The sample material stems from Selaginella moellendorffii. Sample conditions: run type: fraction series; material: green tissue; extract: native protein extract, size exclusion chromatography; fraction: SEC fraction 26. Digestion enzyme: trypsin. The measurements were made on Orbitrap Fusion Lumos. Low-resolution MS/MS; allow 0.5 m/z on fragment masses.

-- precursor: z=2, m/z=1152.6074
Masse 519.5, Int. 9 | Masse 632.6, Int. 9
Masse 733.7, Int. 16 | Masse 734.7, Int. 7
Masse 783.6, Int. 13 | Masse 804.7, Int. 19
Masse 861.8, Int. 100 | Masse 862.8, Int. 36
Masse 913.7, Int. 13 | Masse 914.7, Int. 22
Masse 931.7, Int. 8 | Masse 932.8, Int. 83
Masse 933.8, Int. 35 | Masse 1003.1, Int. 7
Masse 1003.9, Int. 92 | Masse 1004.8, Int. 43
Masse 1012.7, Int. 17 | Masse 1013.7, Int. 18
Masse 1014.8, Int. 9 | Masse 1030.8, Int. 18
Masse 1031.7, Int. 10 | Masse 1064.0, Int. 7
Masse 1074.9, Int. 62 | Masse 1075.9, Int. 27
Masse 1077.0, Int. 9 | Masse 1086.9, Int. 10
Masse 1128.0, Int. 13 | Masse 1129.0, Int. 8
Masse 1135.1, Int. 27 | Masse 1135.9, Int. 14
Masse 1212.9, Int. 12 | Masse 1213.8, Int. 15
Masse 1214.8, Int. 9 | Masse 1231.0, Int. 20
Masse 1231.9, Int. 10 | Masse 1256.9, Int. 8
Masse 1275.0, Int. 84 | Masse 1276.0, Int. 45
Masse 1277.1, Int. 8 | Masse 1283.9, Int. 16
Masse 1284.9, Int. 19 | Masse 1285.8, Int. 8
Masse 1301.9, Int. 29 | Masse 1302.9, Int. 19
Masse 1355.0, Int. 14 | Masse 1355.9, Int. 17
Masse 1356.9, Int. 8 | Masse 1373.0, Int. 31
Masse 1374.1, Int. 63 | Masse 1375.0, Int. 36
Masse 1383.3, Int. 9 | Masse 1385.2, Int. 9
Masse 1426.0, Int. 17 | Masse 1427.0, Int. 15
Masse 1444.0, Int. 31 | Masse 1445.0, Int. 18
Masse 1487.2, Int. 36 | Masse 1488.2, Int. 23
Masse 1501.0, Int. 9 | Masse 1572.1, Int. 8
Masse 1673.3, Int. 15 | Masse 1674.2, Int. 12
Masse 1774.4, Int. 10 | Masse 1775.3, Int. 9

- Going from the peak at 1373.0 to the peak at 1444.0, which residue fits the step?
  For a gap of 71.0, the match is alanine (A), with residue mass 71.0.

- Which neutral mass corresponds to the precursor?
  2303.200 Da, i.e. (m/z − 1.00728) × 2.

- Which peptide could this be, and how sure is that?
  QATTETWLVEAAAAGATILTGTK 0.99

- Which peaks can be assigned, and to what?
  519.5 y5; 733.7 y7; 804.7 y8; 861.8 y9; 932.8 y10; 1003.9 y11; 1074.9 y12; 1275.0 y14; 1374.1 y15; 1487.2 y16; 1673.3 y17; 931.7 b8; 1030.8 b9; 1231.0 b11; 1301.9 b12; 1373.0 b13; 1444.0 b14; 1501.0 b15; 1572.1 b16; 1128.0 y13-18; 1256.9 y14-18; 913.7 b8-18; 914.7 b8-17; 1012.7 b9-18; 1013.7 b9-17; 1212.9 b11-18; 1213.8 b11-17; 1283.9 b12-18; 1284.9 b12-17; 1355.0 b13-18; 1355.9 b13-17; 1426.0 b14-18; 632.6 y6 or b6; 734.7 y7+i; 862.8 y9+i; 933.8 y10+i; 1004.8 y11+i; 1014.8 b9-17+i; 1031.7 b9+i; 1075.9 y12+i; 1214.8 b11-17+i; 1231.9 b11+i; 1276.0 y14+i; 1285.8 b12-17+i; 1302.9 b12+i; 1375.0 y15+i; 1445.0 b14+i; 1488.2 y16+i; 1674.2 y17+i

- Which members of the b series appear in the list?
  b8, b9, b11, b12, b13, b14, b15 and b16.

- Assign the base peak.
  At m/z 861.8: y9, corresponding to the last 9 residues (GATILTGTK), charge 1+.

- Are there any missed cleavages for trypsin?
  None present.